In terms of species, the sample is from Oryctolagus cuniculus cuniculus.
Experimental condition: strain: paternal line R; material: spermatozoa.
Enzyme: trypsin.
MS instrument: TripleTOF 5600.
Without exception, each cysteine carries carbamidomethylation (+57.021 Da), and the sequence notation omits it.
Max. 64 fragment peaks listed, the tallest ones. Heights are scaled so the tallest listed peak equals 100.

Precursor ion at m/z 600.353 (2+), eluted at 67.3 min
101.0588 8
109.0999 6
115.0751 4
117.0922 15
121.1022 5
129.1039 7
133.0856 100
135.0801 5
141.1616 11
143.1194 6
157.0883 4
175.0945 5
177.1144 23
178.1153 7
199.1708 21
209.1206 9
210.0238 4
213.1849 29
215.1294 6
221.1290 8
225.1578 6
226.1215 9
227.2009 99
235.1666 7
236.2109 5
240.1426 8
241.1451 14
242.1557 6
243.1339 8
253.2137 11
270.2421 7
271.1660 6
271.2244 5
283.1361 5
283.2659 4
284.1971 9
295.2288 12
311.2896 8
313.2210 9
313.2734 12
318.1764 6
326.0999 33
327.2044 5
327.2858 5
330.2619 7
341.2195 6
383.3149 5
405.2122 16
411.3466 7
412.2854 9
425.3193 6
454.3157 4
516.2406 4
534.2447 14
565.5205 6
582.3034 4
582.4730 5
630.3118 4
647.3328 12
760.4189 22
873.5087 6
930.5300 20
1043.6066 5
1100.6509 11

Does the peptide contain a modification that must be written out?
No.

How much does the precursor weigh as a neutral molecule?
Neutral mass: 1198.691 Da; formula: (m/z − 1.00728) × 2.

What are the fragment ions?
mz,ion
318.1764,y3
405.2122,y4
534.2447,y5
647.3328,y6
760.4189,y7
873.5087,y8
930.5300,y9
1043.6066,y10
1100.6509,y11
327.2044,b4
516.2406,y5-H2O
630.3118,y6-NH3
129.1039,a2

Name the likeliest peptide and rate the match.
VGLGILIESGNK (99%)